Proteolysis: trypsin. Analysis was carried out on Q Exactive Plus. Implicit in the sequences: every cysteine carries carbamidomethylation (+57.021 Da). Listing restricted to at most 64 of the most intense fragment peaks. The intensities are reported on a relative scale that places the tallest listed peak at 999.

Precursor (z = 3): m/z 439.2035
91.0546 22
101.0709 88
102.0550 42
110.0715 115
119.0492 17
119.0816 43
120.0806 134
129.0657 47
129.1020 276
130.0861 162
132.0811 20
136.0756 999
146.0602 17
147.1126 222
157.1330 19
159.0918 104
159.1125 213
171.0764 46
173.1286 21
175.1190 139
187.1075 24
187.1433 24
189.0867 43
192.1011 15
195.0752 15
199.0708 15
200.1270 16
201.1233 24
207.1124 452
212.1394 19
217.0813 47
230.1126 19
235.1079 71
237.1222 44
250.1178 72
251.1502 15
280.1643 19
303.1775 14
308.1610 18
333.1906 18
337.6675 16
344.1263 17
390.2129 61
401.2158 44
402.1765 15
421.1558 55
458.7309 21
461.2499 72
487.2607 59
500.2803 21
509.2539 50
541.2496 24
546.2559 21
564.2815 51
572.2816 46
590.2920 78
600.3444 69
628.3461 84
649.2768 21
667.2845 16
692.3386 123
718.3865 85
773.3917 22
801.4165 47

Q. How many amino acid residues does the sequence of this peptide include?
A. 11 amino acid residues.

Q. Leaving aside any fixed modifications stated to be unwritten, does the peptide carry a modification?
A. Yes, it has oxidation on M5.

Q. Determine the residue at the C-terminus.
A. Lysine (K)

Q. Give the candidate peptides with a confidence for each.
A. AYTDM(ox)KEAGWK (secure)

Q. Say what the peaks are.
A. {"internal AG-CO": 101.0709, "imm. E": 102.0550, "internal AG": 129.0657, "y1-H2O": 129.1020, "y1-NH3": 130.0861, "imm. Y": 136.0756, "y1": 147.1126, "imm. W": 159.0918, "internal TD-CO": 189.0867, "internal TD-H2O": 199.0708, "a2": 207.1124, "internal TD": 217.0813, "b2": 235.1079, "a3": 308.1610, "y2": 333.1906, "y3": 390.2129, "y4": 461.2499, "y9-CH4SO++": 509.2539, "y9++": 541.2496, "y5-H2O": 572.2816, "y5": 590.2920, "y6": 718.3865}